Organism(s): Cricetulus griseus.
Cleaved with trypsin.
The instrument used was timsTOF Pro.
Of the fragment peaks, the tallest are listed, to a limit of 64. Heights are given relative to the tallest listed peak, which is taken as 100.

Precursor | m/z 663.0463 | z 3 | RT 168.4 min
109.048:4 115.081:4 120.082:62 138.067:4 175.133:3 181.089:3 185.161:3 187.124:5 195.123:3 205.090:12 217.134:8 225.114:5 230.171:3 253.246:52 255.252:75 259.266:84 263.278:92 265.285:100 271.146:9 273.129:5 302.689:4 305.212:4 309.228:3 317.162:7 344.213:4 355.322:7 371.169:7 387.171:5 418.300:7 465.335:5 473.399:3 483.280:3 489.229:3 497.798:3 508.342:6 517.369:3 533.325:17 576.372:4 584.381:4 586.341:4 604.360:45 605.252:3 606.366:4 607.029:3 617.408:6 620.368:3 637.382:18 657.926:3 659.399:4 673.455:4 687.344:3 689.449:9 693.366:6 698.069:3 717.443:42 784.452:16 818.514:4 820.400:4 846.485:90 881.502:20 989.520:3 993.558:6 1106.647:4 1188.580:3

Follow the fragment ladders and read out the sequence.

A neutral mass of 1986.117 Da follows from the precursor at m/z 663.0463 with charge 3+.

The y series goes from the C-terminus, and its starting value is water plus a proton (19.018):
y2 508.342: +489.324 = maybe G + K(+304.21); order not shown
y3 637.382: +129.040 = E
y4 784.452: +147.070 = F
y5 881.502: +97.050 = P
Gap from the last y ion to MH+: 1105.62 = residues left unassigned

The b series is read from the N-terminus and starts from a proton (1.007):
b1 418.300: +417.293 = L/I with the terminal +304.21
b2 533.325: +115.025 = D
b3 604.360: +71.035 = A
b4 717.443: +113.083 = L/I
b5 846.485: +129.042 = E
b6 993.558: +147.073 = F
b7 1106.647: +113.089 = L/I

Result: (tmtpro)-LDALEFLPFE{489.324}, incomplete where a mass is shown. Any L could be I.

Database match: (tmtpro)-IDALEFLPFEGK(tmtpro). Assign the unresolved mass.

- GK(tmtpro): calculated 489.324, observed 489.324
The whole peptide comes to 1986.132 Da, against 1986.117 measured.

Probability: 0.99
Explained peaks: 120.082 imm(F) | 305.212 cleaved tag | 418.300 b1+ | 497.798 y6++ | 508.342 y2+ | 533.325 b2+ | 576.372 a3+ | 586.341 b3-H2O+ | 604.360 b3+ | 620.368 y3-NH3+ | 637.382 y3+ | 689.449 a4+ | 717.443 b4+ | 784.452 y4+ | 846.485 b5+ | 881.502 y5+ | 993.558 b6+ | 1106.647 b7+